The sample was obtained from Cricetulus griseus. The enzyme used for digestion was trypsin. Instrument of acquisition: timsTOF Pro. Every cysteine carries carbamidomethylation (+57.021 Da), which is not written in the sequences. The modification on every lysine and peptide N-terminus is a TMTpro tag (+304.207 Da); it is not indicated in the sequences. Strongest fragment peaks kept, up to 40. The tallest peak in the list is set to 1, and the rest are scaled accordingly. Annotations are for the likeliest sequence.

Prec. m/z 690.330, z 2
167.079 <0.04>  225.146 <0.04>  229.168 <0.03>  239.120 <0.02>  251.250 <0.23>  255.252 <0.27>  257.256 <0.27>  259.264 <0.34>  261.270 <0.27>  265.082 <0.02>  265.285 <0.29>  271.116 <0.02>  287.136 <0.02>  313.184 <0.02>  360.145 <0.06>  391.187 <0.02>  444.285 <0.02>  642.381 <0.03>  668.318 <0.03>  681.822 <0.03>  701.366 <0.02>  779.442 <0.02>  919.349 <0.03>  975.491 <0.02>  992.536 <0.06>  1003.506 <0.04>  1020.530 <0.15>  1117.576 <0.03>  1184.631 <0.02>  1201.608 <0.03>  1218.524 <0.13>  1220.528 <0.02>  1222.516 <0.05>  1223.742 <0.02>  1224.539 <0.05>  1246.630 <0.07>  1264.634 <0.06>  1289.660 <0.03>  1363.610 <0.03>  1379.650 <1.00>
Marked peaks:
y3 360.145
y8 919.349
b6 1020.530
b7 1117.576
b8 1246.630
b3-NH3 701.366
b6-NH3 1003.506
a6 992.536
p-NH3^2 681.822
Best candidate: RPCSTNPED
Certainty: 90%
Molecular formula: C49[13C]7H91N15[15N]2O21S; Calculated mass: 1378.6472 Da; Share of listed intensity explained: 12%; Backbone bonds with an ion: 4 of 8; Protein: Prolyl 4-hydroxylase subunit alpha-3 (P4ha3, A0A9J7FPW3); Taxon: Cricetulus griseus; Observed mass: 1378.645 Da